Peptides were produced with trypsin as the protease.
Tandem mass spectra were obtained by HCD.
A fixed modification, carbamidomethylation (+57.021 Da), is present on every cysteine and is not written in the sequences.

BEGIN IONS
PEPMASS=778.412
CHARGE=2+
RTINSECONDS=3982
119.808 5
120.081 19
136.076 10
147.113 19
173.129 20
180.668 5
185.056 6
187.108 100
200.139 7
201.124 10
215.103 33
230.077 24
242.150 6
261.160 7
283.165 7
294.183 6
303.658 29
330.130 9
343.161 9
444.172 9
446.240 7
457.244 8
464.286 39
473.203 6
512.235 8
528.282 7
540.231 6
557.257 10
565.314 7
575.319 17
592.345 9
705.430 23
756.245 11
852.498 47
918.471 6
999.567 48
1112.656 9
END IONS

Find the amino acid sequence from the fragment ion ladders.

The precursor is at m/z 778.412, its charge is 2+, and its neutral mass is 1554.809 Da.

y series | from C-terminus | start H2O + H+ (19.018):
y1 147.113: +128.095 = K
y(n) 464.286: +317.173 = a gap, left open
y(n) 592.345: +128.059 = Q
y(n) 705.430: +113.085 = L/I
y(n) 852.498: +147.068 = F
y(n) 999.567: +147.069 = F
y(n) 1112.656: +113.089 = L/I
Remainder from the last y ion to MH+: 443.16 = a gap, left open

Stepping through the b ions from the N-terminus, beginning from a proton (1.007):
b2 215.103: +214.096 = a mass that would fit D + V
b3 330.130: +115.027 = D
b4 444.172: +114.042 = N
b5 557.257: +113.085 = L/I

From these steps alone: {214.096}DNLFFLQ{317.173}K. Mass does not tell L from I, so L stands for either.

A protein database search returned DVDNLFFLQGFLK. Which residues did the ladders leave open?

Gap 214.096 -> DV (214.095)
Gap 317.173 -> GFL (317.174)
Total: 1554.808 Da calculated, 1554.809 Da from the precursor.

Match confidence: secure
Fragment assignments:
imm(F)	120.081
y1	147.113
a2	187.108
b2	215.103
int. DN	230.077
int. LQ	242.150
int. LF	261.160
b3	330.130
int. DNL	343.161
b4	444.172
int. FLQG	446.240
y4	464.286
b5-NH3	540.231
b5	557.257
y5-NH3	575.319
y5	592.345
y6	705.430
y7	852.498
y8	999.567
y9	1112.656